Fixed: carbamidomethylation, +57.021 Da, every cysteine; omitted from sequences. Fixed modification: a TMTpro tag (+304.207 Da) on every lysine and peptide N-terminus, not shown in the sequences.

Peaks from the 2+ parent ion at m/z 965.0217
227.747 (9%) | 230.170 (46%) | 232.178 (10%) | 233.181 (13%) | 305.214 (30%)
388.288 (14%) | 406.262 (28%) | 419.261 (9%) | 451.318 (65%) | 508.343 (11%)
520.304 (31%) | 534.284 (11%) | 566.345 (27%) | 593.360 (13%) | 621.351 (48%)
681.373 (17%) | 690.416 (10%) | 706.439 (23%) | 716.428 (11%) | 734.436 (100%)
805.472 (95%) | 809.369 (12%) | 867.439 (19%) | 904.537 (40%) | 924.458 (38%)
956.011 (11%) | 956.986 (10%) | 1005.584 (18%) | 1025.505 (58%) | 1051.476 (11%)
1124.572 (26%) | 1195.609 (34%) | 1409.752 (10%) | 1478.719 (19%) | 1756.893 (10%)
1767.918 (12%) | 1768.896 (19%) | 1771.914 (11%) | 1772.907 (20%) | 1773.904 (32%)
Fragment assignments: y1 = 451.318, y2 = 566.345, y3 = 681.373, y5 = 867.439, y6 = 924.458, y7 = 1025.505, y8 = 1124.572, y9 = 1195.609, y11 = 1409.752, b1 = 406.262, b2 = 520.304, b3 = 621.351, b4 = 734.436, b5 = 805.472, b6 = 904.537, b7 = 1005.584, b12 = 1478.719, b4-H2O = 716.428, a3 = 593.360, a4 = 706.439, precursor-H2O(2+) = 956.011, tag ion = 305.214
Sequence: TNTLAVTGGEDDK
Certainty: 0.99
PTMs: only the fixed ones; Chemical formula: C69[13C]14H139N17[15N]4O30; Calculated monoisotopic mass: 1928.0348 Da; Precursor mass error: -3.1 ppm; Bond coverage: 11 of 12; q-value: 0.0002; Species: Homo sapiens; Measured neutral mass: 1928.029 Da; Order not fixed by the main ion series: G9-E10

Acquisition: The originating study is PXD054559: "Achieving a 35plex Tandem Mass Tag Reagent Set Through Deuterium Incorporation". The sample was obtained from Homo sapiens. Conditions of this sample: material: cells. Enzyme used for proteolysis: trypsin. The spectra were recorded with HCD fragmentation.